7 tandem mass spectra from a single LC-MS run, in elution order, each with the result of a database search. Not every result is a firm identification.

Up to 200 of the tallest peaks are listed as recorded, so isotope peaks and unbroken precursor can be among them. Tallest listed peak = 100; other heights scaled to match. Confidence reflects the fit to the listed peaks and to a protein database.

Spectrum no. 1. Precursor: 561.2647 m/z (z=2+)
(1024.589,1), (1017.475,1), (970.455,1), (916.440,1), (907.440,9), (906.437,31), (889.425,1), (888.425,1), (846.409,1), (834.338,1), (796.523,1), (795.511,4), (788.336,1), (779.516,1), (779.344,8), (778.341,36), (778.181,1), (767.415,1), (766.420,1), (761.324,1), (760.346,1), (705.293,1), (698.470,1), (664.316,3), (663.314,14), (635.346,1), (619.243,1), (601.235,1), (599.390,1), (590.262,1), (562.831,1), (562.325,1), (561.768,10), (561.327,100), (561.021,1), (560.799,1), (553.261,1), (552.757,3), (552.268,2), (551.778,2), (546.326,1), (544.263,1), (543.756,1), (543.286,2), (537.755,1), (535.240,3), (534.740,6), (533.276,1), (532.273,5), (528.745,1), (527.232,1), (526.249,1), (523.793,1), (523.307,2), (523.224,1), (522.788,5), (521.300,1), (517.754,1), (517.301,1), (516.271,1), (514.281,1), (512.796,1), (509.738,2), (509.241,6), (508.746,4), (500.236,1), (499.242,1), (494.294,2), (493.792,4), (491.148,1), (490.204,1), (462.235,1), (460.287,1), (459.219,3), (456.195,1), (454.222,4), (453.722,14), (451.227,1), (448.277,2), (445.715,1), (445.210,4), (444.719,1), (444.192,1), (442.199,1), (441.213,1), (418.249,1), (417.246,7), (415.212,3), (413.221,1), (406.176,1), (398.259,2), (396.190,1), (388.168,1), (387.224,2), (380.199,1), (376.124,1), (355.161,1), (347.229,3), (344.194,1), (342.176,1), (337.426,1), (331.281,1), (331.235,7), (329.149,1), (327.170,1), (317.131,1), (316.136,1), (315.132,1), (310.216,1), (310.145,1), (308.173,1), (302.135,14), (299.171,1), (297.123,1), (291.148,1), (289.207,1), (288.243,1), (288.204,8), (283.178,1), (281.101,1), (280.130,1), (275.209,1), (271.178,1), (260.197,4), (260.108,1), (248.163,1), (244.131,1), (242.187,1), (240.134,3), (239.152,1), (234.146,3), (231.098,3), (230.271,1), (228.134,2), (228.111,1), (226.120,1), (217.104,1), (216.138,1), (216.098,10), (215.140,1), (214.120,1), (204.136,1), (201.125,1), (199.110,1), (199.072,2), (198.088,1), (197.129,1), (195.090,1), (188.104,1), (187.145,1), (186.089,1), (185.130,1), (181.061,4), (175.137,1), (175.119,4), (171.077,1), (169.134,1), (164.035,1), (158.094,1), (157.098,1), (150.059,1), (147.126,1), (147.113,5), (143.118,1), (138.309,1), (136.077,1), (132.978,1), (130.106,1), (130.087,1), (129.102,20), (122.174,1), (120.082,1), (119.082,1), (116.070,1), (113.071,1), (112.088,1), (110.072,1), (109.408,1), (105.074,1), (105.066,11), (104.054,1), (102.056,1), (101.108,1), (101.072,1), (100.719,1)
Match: SQKDMDELR
P(correct): 45%
Lower-ranked matches: SQKDMDEIR, probability 45%
These differ only by I and L, which have the same mass.
Peak assignments for the leading candidate: 101.072 [Imm-Q], 101.108 [Imm-K], 102.056 [Imm-E], 104.054 [Imm-M], 112.088 [Imm-R-NH3], 158.094 [y1-NH3], 175.119 [y1], 188.104 [a2], 198.088 [b2-H2O], 199.072 [b2-NH3], 216.098 [b2], 217.104 [b2 13C], 244.131 [int KD], 271.178 [y2-NH3], 288.204 [y2], 289.207 [y2 13C], 327.170 [b3-NH3], 344.194 [b3], 417.246 [y3], 418.249 [y3 13C], 441.213 [b4-H2O], 442.199 [b4-NH3], 444.719 [y7-H2O^2], 445.210 [y7-NH3^2], 445.715 [y7-NH3^2 13C], 453.722 [y7^2], 454.222 [y7^2 13C], 459.219 [b4], 491.148 [int DMDE], 508.746 [y8-H2O^2], 509.241 [y8-NH3^2], 509.738 [y8-NH3^2 13C], 517.754 [y8^2], 532.273 [y4], 533.276 [y4 13C], 552.268 [parent-H2O^2], 552.757 [parent-NH3^2], 553.261 [parent-NH3^2 13C], 590.262 [b5], 663.314 [y5], 664.316 [y5 13C], 705.293 [b6], 778.341 [y6], 779.344 [y6 13C], 834.338 [b7], 888.425 [y7-H2O], 889.425 [y7-H2O 13C], 906.437 [y7], 907.440 [y7 13C], 1017.475 [y8-NH3]

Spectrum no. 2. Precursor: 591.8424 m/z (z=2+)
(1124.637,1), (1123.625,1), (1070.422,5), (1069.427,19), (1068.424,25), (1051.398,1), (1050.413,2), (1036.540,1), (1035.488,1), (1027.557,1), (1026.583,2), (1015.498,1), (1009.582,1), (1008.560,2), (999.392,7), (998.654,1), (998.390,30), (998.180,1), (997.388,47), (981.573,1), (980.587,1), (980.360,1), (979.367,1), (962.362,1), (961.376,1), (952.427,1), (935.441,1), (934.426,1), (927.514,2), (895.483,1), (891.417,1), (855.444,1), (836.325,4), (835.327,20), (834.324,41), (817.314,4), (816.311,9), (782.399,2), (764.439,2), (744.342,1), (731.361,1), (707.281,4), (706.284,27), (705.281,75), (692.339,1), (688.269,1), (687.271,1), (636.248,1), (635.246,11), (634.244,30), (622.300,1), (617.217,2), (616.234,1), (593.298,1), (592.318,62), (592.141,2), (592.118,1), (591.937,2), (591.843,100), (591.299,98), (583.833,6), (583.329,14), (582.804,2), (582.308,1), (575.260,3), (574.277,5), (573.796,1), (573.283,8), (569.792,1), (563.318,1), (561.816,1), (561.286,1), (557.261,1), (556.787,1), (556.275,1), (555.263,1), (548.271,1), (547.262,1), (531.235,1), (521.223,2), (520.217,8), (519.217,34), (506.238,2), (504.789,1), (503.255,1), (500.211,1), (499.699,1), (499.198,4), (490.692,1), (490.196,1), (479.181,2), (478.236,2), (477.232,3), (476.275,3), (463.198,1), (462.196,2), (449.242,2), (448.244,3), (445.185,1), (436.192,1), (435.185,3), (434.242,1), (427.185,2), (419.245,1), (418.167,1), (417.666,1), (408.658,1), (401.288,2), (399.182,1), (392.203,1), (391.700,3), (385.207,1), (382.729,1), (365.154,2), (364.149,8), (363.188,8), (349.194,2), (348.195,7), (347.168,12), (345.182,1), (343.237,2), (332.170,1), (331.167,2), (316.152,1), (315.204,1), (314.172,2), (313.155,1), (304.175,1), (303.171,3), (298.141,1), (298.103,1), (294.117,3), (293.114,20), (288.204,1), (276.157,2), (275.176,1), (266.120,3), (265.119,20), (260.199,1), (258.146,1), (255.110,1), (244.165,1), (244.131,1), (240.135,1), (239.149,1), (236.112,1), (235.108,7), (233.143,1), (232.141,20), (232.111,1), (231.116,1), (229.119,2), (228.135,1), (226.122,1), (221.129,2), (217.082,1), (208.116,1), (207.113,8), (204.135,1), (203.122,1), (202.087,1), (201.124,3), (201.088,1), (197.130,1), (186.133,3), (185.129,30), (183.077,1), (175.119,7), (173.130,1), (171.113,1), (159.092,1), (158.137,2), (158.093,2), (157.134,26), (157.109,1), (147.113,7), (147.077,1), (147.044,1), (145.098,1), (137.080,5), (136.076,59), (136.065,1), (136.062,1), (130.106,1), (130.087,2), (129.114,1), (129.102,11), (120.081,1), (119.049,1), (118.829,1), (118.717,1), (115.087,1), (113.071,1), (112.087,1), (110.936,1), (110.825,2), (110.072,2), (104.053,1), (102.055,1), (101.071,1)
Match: RVYPHEILR
P(correct): 50%
Lower-ranked matches: n/a
Peak assignments: 102.055 [Imm-E], 110.072 [Imm-H], 112.087 [Imm-R-NH3], 129.114 [a1], 136.076 [Imm-Y], 137.080 [Imm-Y 13C], 157.109 [y1-H2O], 158.093 [y1-NH3], 175.119 [y1], 239.149 [b2-NH3], 288.204 [y2], 382.729 [y6^2], 391.700 [b6^2], 392.203 [b6^2 13C], 401.288 [y3], 419.245 [b3], 448.244 [b7^2], 504.789 [b8^2], 583.329 [parent-NH3^2], 583.833 [parent-NH3^2 13C], 591.843 [parent^2], 764.439 [y6], 782.399 [b6], 895.483 [b7], 927.514 [y7], 1008.560 [b8], 1026.583 [y8]

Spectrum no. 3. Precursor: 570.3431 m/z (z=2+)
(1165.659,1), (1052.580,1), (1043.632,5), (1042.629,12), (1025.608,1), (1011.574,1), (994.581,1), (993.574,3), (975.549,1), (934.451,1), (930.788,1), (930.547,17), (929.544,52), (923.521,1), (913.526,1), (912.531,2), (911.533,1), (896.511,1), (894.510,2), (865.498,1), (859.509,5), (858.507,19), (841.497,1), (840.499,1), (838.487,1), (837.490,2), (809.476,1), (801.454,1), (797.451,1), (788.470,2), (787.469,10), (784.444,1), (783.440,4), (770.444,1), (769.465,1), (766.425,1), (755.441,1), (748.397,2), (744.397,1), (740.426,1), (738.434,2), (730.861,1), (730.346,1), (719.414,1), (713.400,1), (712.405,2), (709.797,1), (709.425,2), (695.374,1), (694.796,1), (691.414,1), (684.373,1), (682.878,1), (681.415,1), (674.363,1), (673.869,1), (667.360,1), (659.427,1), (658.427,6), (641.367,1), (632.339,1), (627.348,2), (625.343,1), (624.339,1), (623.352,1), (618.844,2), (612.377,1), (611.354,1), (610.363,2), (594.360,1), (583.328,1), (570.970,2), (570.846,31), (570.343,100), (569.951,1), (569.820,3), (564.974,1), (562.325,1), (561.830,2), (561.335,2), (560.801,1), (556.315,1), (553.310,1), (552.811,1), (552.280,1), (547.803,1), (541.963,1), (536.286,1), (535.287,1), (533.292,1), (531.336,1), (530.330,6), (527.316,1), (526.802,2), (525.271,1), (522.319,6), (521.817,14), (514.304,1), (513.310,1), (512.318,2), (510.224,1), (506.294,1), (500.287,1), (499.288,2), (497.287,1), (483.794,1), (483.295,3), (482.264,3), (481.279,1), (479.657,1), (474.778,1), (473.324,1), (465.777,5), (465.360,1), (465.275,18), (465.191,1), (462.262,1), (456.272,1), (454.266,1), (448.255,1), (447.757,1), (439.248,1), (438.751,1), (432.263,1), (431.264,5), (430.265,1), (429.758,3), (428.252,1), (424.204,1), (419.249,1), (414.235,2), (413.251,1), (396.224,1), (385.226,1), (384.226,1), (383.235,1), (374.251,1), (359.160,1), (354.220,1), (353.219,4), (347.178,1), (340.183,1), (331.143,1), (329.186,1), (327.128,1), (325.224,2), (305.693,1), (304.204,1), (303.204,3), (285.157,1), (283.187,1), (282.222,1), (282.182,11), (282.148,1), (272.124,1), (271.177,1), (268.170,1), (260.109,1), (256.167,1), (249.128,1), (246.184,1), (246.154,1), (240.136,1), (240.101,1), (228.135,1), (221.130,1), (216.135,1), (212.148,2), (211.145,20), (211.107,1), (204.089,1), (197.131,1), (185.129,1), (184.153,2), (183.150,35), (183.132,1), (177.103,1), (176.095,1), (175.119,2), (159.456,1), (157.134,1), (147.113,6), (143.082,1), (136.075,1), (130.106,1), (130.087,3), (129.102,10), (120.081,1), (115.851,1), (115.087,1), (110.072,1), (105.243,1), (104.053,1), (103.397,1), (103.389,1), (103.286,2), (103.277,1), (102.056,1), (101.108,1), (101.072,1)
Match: PLAAEKVQGVK
P(correct): 99%
Lower-ranked matches: n/a
Peak assignments: 101.072 [Imm-Q], 101.108 [Imm-K], 102.056 [Imm-E], 115.087 [int AA-CO], 129.102 [y1-H2O], 130.087 [y1-NH3], 130.106 [y1-H2O 13C], 143.082 [int AA], 147.113 [y1], 157.134 [int LA-CO], 183.150 [a2], 184.153 [a2 13C], 185.129 [int LA], 211.145 [b2], 212.148 [b2 13C], 228.135 [int VQ], 246.184 [y2], 256.167 [int LAA], 272.124 [int AAE], 282.182 [b3], 283.187 [b3 13C], 285.157 [int VQG], 303.204 [y3], 304.204 [y3 13C], 325.224 [a4], 353.219 [b4], 354.220 [b4 13C], 384.226 [int VQGV], 413.251 [y4-H2O], 414.235 [y4-NH3], 419.249 [b8^2], 428.252 [int AEKV], 429.758 [y8^2], 431.264 [y4], 438.751 [b9-H2O^2], 439.248 [b9-NH3^2], 447.757 [b9^2], 448.255 [b9^2 13C], 454.266 [a5], 456.272 [y9-H2O^2], 465.275 [y9^2], 465.777 [y9^2 13C], 482.264 [b5], 497.287 [b10^2], 513.310 [y5-NH3], 521.817 [y10^2], 522.319 [y10^2 13C], 530.330 [y5], 531.336 [y5 13C], 561.335 [parent-H2O^2], 561.830 [parent-NH3^2], 570.343 [parent^2], 570.846 [parent^2 13C], 610.363 [b6], 658.427 [y6], 659.427 [y6 13C], 691.414 [b7-H2O], 709.425 [b7], 769.465 [y7-H2O], 770.444 [y7-NH3], 787.469 [y7], 788.470 [y7 13C], 837.490 [b8], 838.487 [b8 13C], 840.499 [y8-H2O], 841.497 [y8-H2O 13C], 858.507 [y8], 859.509 [y8 13C], 894.510 [b9], 911.533 [y9-H2O], 929.544 [y9], 930.547 [y9 13C], 993.574 [b10], 994.581 [b10 13C], 1025.608 [y10-NH3], 1042.629 [y10], 1043.632 [y10 13C]

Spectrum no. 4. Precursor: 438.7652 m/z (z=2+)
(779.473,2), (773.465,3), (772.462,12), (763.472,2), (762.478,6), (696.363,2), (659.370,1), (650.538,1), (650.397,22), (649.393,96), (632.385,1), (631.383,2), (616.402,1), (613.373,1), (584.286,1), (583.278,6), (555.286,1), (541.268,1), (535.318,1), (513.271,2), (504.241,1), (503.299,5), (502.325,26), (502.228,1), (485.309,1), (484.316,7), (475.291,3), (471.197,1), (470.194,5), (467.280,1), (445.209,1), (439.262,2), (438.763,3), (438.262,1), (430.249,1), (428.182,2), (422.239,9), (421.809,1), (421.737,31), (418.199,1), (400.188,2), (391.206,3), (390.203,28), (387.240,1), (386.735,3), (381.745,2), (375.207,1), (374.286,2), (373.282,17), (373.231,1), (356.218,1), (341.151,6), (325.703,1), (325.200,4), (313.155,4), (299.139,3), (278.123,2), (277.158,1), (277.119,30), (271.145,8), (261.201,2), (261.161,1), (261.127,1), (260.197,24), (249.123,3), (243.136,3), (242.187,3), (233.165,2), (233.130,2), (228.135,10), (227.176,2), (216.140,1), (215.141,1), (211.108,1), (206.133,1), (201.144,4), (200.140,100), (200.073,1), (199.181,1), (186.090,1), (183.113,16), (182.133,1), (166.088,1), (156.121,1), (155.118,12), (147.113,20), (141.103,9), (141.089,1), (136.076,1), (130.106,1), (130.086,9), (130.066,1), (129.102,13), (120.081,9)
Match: NIFEILK
P(correct): 99%
Lower-ranked matches: n/a
Peak assignments: 120.081 [Imm-F], 129.102 [y1-H2O], 130.086 [y1-NH3], 130.106 [y1-H2O 13C], 147.113 [y1], 199.181 [int IL-CO], 200.140 [a2], 201.144 [a2 13C], 211.108 [b2-NH3], 215.141 [int EI-CO], 227.176 [int IL], 228.135 [b2], 233.165 [int IF-CO], 242.187 [y2-H2O], 243.136 [int EI], 249.123 [int FE-CO], 260.197 [y2], 261.161 [int IF], 261.201 [y2 13C], 277.119 [int FE], 278.123 [int FE 13C], 325.200 [y5^2], 325.703 [y5^2 13C], 356.218 [int EIL], 373.231 [y6-NH3^2], 373.282 [y3], 374.286 [y3 13C], 375.207 [b3], 381.745 [y6^2], 390.203 [int IFE], 391.206 [int IFE 13C], 430.249 [parent-NH3^2], 438.763 [parent^2], 439.262 [parent^2 13C], 484.316 [y4-H2O], 502.325 [y4], 504.241 [b4], 631.383 [y5-H2O], 632.385 [y5-H2O 13C], 649.393 [y5], 650.397 [y5 13C], 762.478 [y6]

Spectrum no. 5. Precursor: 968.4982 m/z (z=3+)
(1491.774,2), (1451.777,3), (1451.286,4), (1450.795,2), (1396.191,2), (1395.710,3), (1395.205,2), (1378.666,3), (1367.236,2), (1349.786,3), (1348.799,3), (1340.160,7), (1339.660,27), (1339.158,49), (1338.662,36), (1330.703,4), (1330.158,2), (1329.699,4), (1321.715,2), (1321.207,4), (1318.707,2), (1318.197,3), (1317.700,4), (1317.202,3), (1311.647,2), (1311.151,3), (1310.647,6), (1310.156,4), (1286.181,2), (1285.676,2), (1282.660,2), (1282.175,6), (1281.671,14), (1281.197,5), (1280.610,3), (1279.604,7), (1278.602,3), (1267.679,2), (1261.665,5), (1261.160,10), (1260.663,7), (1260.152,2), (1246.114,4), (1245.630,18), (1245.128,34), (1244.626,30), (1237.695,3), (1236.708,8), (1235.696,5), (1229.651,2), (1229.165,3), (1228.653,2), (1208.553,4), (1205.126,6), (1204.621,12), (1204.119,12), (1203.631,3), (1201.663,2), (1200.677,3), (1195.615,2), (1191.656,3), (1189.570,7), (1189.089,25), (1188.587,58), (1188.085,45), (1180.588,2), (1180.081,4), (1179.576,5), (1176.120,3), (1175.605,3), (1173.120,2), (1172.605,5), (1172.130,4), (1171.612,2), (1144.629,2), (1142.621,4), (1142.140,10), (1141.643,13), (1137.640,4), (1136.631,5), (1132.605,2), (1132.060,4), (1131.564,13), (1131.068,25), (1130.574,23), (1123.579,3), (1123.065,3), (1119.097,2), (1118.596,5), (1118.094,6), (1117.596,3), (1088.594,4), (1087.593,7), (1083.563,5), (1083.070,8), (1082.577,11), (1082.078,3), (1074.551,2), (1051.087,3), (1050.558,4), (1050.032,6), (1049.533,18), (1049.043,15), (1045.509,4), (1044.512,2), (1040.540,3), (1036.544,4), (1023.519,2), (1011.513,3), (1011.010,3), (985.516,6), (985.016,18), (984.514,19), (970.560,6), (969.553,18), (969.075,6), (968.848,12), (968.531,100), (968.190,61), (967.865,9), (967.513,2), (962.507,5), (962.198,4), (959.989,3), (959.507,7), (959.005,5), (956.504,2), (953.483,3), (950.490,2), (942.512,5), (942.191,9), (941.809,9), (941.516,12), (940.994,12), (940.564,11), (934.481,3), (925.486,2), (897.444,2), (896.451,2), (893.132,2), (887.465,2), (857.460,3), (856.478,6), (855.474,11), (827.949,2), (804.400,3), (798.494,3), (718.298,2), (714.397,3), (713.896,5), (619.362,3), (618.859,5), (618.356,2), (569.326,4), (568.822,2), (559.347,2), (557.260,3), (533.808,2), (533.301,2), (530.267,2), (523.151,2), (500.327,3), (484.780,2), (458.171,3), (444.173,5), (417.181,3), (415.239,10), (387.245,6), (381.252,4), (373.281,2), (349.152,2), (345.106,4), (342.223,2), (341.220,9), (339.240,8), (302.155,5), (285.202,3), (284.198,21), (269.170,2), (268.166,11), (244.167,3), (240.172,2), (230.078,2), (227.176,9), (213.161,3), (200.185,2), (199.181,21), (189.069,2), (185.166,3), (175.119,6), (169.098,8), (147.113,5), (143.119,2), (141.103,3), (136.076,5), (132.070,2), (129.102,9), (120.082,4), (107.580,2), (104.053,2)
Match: LLGMIDYESPEIDRETSINYLFKR isolated at M+1
P(correct): 99%
Lower-ranked matches: n/a
Peak assignments: 104.053 [Imm-M], 120.082 [Imm-F], 136.076 [Imm-Y], 175.119 [y1], 189.069 [int GM], 199.181 [a2], 200.185 [a2 13C], 227.176 [b2], 284.198 [b3], 285.202 [b3 13C], 302.155 [int LGM], 387.245 [a4], 415.239 [b4], 417.181 [int GMID], 713.896 [y11^2], 714.397 [y11^2 13C], 827.949 [y13^2], 940.994 [y15^2], 984.514 [y16^2], 985.016 [y16^2 13C], 985.516 [y16^2 13C2], 1049.043 [y17^2], 1130.574 [y18^2], 1131.068 [y18^2 13C], 1131.564 [y18^2 13C2], 1132.060 [y18^2 13C3], 1141.643 [y9], 1179.576 [y19-NH3^2], 1180.081 [y19-NH3^2 13C], 1180.588 [y19-NH3^2 13C2], 1188.085 [y19^2], 1188.587 [y19^2 13C], 1189.089 [y19^2 13C2], 1244.626 [y20^2], 1245.128 [y20^2 13C], 1245.630 [y20^2 13C2], 1310.156 [y21^2], 1310.647 [y21^2 13C], 1311.151 [y21^2 13C2], 1311.647 [y21^2 13C3], 1330.158 [y22-NH3^2], 1338.662 [y22^2], 1339.158 [y22^2 13C], 1339.660 [y22^2 13C2], 1340.160 [y22^2 13C3], 1395.205 [y23^2], 1395.710 [y23^2 13C]

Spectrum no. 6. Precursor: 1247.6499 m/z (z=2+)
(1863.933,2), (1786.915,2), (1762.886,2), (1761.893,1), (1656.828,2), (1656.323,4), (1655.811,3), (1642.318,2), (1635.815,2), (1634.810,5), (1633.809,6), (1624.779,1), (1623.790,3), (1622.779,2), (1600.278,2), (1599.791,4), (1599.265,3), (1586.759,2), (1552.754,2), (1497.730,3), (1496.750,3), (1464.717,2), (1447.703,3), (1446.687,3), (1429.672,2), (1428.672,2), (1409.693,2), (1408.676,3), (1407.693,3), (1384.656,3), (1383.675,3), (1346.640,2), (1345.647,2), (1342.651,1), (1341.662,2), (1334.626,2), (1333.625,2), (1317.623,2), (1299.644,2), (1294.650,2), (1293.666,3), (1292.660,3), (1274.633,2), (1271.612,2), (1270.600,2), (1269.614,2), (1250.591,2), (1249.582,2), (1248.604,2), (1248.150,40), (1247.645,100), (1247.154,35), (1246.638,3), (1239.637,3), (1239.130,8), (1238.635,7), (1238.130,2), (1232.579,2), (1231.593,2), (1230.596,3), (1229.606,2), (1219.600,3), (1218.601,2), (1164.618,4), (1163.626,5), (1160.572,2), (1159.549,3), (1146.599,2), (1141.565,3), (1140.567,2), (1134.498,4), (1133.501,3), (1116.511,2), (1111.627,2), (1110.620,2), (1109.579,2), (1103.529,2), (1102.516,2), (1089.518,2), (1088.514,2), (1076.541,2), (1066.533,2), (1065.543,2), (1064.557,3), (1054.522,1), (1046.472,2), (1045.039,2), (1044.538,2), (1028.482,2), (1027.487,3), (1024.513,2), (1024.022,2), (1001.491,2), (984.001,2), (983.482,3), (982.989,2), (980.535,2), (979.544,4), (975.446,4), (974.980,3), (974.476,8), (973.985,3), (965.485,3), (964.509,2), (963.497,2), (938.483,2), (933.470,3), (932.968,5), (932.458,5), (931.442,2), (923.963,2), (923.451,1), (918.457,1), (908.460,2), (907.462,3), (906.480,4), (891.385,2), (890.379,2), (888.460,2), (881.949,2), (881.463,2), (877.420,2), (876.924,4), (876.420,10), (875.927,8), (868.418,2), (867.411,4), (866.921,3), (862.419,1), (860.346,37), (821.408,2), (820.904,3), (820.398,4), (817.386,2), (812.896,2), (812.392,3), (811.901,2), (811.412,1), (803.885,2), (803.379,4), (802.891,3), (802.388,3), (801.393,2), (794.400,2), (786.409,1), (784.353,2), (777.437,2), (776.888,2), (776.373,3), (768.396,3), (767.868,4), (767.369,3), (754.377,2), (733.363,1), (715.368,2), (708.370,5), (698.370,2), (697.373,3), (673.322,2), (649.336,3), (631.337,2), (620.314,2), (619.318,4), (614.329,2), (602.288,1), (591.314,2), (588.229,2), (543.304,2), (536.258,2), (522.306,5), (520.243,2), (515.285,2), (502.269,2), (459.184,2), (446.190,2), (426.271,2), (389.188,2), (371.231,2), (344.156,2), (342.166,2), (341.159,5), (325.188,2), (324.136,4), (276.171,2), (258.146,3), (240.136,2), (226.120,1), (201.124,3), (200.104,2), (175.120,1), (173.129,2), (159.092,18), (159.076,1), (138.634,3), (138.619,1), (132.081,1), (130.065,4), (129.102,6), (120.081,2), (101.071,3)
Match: LYENVIKHLNELGFDADLFSR isolated at M+1
P(correct): 99%
Lower-ranked matches: n/a
Peak assignments: 120.081 [Imm-F], 175.120 [y1], 520.243 [b4], 522.306 [y4], 591.314 [a5], 602.288 [b5-NH3], 619.318 [b5], 620.314 [y5-NH3], 708.370 [y6], 715.368 [b6-NH3], 817.386 [y14^2], 881.463 [y15^2], 979.544 [b8-H2O], 980.535 [b8-NH3], 1027.487 [y9], 1028.482 [y9 13C], 1044.538 [y18^2], 1045.039 [y18^2 13C], 1110.620 [b9], 1111.627 [b9 13C], 1140.567 [y10], 1141.565 [y10 13C], 1238.130 [parent-H2O^2], 1238.635 [parent-NH3^2], 1239.130 [parent-NH3^2 13C], 1239.637 [parent-NH3^2 13C2], 1247.154 [parent^2], 1247.645 [parent^2 13C], 1248.150 [parent^2 13C2], 1269.614 [y11], 1383.675 [y12], 1496.750 [y13], 1633.809 [y14], 1634.810 [y14 13C], 1635.815 [y14 13C2], 1761.893 [y15], 1762.886 [y15 13C]

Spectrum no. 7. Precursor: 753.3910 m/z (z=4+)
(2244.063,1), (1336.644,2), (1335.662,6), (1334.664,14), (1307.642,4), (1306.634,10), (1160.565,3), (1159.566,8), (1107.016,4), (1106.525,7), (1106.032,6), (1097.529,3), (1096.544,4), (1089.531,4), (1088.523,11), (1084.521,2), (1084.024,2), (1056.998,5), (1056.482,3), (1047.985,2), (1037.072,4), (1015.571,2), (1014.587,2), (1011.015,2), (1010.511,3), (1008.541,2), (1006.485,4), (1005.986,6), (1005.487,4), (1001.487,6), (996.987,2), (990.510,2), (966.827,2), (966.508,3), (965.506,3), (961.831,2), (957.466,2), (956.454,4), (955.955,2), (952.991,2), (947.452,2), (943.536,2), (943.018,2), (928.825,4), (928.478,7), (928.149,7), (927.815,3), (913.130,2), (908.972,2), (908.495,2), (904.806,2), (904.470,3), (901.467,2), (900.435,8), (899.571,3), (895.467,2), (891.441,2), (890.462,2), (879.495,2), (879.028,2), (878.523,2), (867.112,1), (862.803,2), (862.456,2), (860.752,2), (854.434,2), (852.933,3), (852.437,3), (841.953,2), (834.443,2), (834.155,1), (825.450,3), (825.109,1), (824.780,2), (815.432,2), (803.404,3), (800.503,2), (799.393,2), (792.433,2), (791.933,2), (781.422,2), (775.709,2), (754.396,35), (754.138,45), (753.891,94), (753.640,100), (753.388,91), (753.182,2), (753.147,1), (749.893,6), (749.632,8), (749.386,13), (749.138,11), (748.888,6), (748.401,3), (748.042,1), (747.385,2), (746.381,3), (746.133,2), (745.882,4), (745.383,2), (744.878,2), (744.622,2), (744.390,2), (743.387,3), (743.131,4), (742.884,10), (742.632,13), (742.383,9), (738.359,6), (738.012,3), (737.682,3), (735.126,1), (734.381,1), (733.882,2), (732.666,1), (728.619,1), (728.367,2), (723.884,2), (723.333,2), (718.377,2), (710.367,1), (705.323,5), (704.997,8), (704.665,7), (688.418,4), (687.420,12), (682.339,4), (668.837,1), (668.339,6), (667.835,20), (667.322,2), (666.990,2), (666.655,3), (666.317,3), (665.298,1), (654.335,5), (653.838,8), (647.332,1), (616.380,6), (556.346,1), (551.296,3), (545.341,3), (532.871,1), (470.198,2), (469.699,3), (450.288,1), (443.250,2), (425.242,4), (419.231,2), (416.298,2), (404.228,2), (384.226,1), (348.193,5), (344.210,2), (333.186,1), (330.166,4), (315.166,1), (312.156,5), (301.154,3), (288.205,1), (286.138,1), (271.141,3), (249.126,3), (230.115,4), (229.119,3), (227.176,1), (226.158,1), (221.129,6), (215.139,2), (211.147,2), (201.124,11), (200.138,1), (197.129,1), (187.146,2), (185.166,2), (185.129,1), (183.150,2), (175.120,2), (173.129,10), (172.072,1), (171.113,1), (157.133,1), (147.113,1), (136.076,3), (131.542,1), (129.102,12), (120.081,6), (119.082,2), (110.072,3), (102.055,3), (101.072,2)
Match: TQAIQSAAESTEMLLRIDDVIAAEKLR with a potassium ion in place of a proton (+37.956 Da); the site is not settled
P(correct): 40%
Lower-ranked matches: n/a
Peak assignments: 101.072 [Imm-Q], 102.055 [Imm-E], 175.120 [y1], 200.138 [y3-NH3^2], 230.115 [b2], 288.205 [y2], 301.154 [b3], 344.210 [y6^2], 416.298 [y3], 450.288 [y8^2], 545.341 [y4], 616.380 [y5], 682.339 [b7-H2O], 687.420 [y6], 688.418 [y6 13C], 748.888 [parent-H2O^4], 749.138 [parent-NH3^4], 749.386 [parent-NH3^4 13C], 749.632 [parent-NH3^4 13C2], 753.388 [parent^4], 753.640 [parent^4 13C], 753.891 [parent^4 13C2], 754.138 [parent^4 13C3], 800.503 [y7], 878.523 [y15^2], 879.028 [y15^2 13C], 899.571 [y8], 927.815 [y25^3], 928.149 [y25^3 13C], 928.478 [y25^3 13C2], 943.018 [y16^2], 1014.587 [y9], 1037.072 [y18^2], 1047.985 [b19-NH3^2], 1056.482 [b19^2], 1097.529 [b20-NH3^2], 1106.032 [b20^2], 1106.525 [b20^2 13C]

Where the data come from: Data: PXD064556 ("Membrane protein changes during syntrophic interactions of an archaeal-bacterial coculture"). Species in the dataset: Nitratidesulfovibrio vulgaris str. Hildenborough and Methanococcus maripaludis S2. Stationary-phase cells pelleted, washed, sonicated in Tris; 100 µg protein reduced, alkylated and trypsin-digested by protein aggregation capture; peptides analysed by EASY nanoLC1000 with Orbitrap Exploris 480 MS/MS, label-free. Experimental condition: treatment: monoculture; material: whole cells; medium: CCMA medium, anaerobic, 37 °C; time: stationary phase. For digestion, trypsin was used. Instrument used: Orbitrap Exploris 480. Fragmentation used: HCD.